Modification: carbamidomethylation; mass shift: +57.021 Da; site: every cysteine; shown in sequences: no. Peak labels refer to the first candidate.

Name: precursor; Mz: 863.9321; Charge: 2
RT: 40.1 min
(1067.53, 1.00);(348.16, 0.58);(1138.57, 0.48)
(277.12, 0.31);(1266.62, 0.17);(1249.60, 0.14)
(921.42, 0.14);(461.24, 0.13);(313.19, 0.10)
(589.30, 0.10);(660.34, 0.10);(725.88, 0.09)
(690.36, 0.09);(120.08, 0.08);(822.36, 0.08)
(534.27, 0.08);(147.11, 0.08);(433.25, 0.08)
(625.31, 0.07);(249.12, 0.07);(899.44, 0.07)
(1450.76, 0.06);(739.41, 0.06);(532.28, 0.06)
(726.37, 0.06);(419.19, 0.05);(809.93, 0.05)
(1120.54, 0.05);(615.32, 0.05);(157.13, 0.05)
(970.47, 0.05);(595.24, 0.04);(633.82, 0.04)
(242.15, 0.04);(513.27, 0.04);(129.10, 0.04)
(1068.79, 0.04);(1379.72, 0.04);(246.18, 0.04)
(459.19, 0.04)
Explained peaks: 147.11: y1 +K; 246.18: y2 +V; 739.41: y6; 899.44: y7 +C; 970.47: y8 +A; 1067.53: y9 +P; 534.27: y9^2+; 1138.57: y10 +A; 1266.62: y11 +Q; 633.82: y11^2+; 1379.72: y12 +L; 690.36: y12^2+; 1450.76: y13 +A; 725.88: y13^2+; 277.12: b2 +FE; 348.16: b3 +A; 461.24: b4 +L; 589.30: b5 +Q; 660.34: b6 +A; 129.10: y1-H2O; 1120.54: y10-H2O; 1249.60: y11-NH3; 625.31: y11-NH3^2+; 249.12: a2; 433.25: a4; 242.15: internal LQ; 313.19: internal ALQ; 120.08: imm(F)
Candidate: FEALQAPACHENLVK
Confidence: high
Modifications: only the fixed ones | Formula: C76H119N21O23S | Calculated monoisotopic mass: 1725.8508 Da | Precursor error: -0.7 ppm | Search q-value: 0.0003 | From protein: AP-2 complex subunit alpha-2 (AP2A2, O94973) | Precursor neutral mass: 1725.850 Da | Order not shown by the fragments: F1-E2, H10-L13

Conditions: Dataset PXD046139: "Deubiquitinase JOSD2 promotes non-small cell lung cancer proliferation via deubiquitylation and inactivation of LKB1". The material is from Homo sapiens. The sample: material: cell lysate affinity pull-down. Protease used: trypsin. Spectra from Q Exactive Plus, fragmentation method HCD.